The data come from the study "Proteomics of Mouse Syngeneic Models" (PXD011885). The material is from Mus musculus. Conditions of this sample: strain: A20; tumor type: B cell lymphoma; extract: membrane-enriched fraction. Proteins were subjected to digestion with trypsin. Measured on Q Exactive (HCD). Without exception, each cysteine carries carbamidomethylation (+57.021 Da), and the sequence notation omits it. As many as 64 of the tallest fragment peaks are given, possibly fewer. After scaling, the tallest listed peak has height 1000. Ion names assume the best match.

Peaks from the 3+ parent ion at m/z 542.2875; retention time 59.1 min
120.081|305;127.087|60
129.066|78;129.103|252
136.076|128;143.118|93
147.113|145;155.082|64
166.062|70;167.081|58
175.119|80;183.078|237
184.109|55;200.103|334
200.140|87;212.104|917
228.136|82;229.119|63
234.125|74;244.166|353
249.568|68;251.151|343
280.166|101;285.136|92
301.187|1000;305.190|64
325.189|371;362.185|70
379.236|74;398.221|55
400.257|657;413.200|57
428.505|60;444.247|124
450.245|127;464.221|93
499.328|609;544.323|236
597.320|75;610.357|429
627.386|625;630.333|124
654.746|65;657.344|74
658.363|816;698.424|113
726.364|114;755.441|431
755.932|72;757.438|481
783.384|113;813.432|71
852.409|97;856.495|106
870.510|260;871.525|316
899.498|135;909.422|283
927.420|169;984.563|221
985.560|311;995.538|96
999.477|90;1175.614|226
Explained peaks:
  147.11 y1
  244.17 y2
  301.19 y3
  400.26 y4
  499.33 y5
  627.39 y6
  698.42 y7
  755.44 y8
  899.50 y10
  1175.61 y12
  200.10 b2
  450.25 b4
  597.32 b5
  726.36 b6
  783.38 b7
  927.42 b9
  464.22 b9 2+
  129.10 y1-H2O
  610.36 y6-NH3
  183.08 b2-NH3
  852.41 b8-H2O
  909.42 b9-H2O
  127.09 internal GP-CO
  129.07 internal GA
  155.08 internal GP
  200.14 internal QV-CO
  228.14 internal QV
  251.15 internal IH
  285.14 internal HF
  398.22 internal IHF
  120.08 imm(F)
Matches:
1. AQIHFEGSGAQVVGPK, confident, 99%
PTMs: none
Error: +2.3 ppm
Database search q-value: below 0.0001
Observed mass: 1623.841 Da
Stretches of unproven order: A1-Q2, I3-H4